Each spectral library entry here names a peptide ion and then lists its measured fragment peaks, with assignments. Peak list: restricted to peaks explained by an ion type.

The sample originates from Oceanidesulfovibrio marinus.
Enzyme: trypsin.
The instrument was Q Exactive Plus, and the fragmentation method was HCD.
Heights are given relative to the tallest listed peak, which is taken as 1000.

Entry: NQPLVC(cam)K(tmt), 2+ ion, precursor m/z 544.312
  183.149;473 int(PL-CO)
  211.144;593 int(PL)
  215.114;69 a2+
  225.098;36 b2-H2O+
  226.082;478 b2-NH3+
  230.170;289 intact tag
  243.108;535 b2+
  310.212;154 int(PLV)
  323.134;59 b3-NH3+
  340.160;91 b3+
  374.736;35 y4++
  376.275;390 y1+
  423.259;659 y5++
  436.220;46 b4-NH3+
  453.245;25 b4+
  535.303;35 precursor-H2O++
  536.306;1000 y2+
  635.374;701 y3+
  748.458;184 y4+
  845.511;958 y5+
Confidence in the match: 98%

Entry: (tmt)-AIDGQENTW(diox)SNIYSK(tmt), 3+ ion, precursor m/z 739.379
  102.055;29 imm. E
  136.076;52 imm. Y
  198.087;27 int(NT-H2O)
  202.082;46 int(SN)
  216.098;45 int(NT)
  230.170;134 intact tag
  301.207;47 b1+
  320.123;39 int(TW(diox))
  376.275;257 y1+
  414.291;116 b2+
  420.149;26 int(W(diox)SN)
  463.307;557 y2+
  529.317;189 b3+
  586.339;60 b4+
  608.360;31 y3-H2O+
  626.371;1000 y3+
  686.404;31 a5+
  714.398;213 b5+
  733.376;37 precursor-H2O+++
  815.446;24 a6+
  843.441;220 b6+
  853.499;69 y5+
  923.503;26 y6-NH3+
  940.535;68 y6+
  957.483;137 b7+
  1040.519;26 b8-H2O+
  1058.533;99 b8+
  1276.597;27 b9+
  1477.674;38 b11+
Confidence in the match: 90%